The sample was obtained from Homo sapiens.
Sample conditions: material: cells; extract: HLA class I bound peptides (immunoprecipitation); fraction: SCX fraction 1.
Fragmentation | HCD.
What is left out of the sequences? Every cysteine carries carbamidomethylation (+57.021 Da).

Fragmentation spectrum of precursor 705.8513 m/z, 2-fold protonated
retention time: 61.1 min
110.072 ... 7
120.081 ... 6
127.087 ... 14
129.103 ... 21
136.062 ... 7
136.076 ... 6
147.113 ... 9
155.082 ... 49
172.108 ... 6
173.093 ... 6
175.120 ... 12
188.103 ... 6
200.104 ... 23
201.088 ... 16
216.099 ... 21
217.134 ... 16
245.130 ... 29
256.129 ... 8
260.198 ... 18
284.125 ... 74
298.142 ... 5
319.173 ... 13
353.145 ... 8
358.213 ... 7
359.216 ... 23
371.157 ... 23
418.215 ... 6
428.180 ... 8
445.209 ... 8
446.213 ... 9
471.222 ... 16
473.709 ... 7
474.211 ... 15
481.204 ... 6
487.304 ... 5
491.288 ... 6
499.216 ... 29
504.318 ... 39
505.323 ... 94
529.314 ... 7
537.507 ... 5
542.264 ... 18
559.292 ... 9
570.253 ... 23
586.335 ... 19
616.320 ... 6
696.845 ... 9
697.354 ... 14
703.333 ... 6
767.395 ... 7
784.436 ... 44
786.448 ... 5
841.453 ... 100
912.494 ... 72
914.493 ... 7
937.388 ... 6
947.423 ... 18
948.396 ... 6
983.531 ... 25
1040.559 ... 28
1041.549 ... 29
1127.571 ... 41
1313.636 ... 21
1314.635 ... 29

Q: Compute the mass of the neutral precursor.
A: 1409.688 Da. Working: subtract the proton mass 1.00728 from the m/z, then multiply by 2.

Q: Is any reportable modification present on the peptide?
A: None.

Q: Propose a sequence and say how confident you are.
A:
- PGESGAAGPTGPIGSR, near certain, 99%

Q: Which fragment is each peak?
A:
a2 127.09
b2 155.08
y1 175.12
internal GAA 200.10
internal SGA 216.10
a3 256.13
b3 284.13
y3 319.17
b4-H2O 353.15
b4 371.16
b5 428.18
a6 471.22
b6-H2O 481.20
b6 499.22
y5 529.31
b7 570.25
y6 586.34
p-H2O++ 696.85
y8 784.44
y9 841.45
y10 912.49
y11 983.53
y12 1040.56
y13 1127.57
y15 1313.64
y15 isotope 1314.64

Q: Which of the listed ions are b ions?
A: b2, b3, b4, b5, b6 and b7.